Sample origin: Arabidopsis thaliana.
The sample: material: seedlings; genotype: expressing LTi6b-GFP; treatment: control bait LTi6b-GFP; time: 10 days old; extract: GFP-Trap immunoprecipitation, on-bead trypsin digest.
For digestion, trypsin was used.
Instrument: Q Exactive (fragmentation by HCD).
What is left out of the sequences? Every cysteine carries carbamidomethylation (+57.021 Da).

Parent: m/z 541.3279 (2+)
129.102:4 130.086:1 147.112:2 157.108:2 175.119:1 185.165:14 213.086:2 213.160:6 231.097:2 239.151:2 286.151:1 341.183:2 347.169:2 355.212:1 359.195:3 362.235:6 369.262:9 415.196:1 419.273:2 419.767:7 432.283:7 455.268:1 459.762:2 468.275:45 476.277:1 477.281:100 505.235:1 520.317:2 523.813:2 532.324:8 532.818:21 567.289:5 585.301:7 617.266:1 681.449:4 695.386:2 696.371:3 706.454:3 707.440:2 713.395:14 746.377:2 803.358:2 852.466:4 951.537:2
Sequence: LVRPTRPDK
Confidence: high
Other candidates: none found
Calculated monoisotopic mass: 1080.6404 Da | Precursor mass error: +0.8 ppm | Cleavages seen: 4 of 8 | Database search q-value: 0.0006 | Residues the ladder does not order: L1-V2, P4-R6, P7-D8
Peak labels: 147.112 y1, 359.195 y3, 713.395 y6, 213.160 b2, 369.262 b3, 362.235 b6^2, 468.275 b8^2, 129.102 y1-18, 130.086 y1-17, 341.183 y3-18, 695.386 y6-18, 696.371 y6-17, 852.466 y7-17, 951.537 y8-17, 476.277 y8-17^2, 459.762 b8-17^2, 185.165 a2, 532.324 precursor-18^2, 532.818 precursor-17^2, 213.086 internal-PD, 355.212 internal-RPT, 567.289 internal-PTRPD